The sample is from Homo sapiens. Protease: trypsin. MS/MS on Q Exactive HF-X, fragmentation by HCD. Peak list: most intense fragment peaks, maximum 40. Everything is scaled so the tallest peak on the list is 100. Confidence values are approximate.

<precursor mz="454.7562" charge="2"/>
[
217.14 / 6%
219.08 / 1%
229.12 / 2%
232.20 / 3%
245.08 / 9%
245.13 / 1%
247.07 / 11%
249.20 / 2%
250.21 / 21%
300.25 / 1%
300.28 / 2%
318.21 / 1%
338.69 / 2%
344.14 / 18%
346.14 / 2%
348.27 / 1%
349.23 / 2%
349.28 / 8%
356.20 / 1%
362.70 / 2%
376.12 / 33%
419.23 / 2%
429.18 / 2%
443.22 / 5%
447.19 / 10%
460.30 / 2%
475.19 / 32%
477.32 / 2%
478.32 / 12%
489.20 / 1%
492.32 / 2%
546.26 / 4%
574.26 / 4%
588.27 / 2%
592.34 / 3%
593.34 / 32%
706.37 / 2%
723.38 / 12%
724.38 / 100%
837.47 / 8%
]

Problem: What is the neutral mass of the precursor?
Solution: The neutral mass is 907.498 Da, from (m/z − 1.00728) × 2.

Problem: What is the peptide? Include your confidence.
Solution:
1. ALMDEVVK[+4.0251] (very strong)

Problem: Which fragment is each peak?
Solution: 217.14: int. LM-CO, 219.08: int. MD-CO, 229.12: int. EV, 232.20: y2-H2O, 245.08: int. DE, 245.13: int. LM, 247.07: int. MD, 250.21: y2, 344.14: int. DEV, 349.28: y3, 362.70: y6^2, 376.12: int. MDE, 419.23: y7^2, 443.22: int. DEVV, 460.30: y4-H2O, 475.19: int. MDEV, 478.32: y4, 489.20: int. LMDE, 593.34: y5, 706.37: y6-H2O, 724.38: y6, 837.47: y7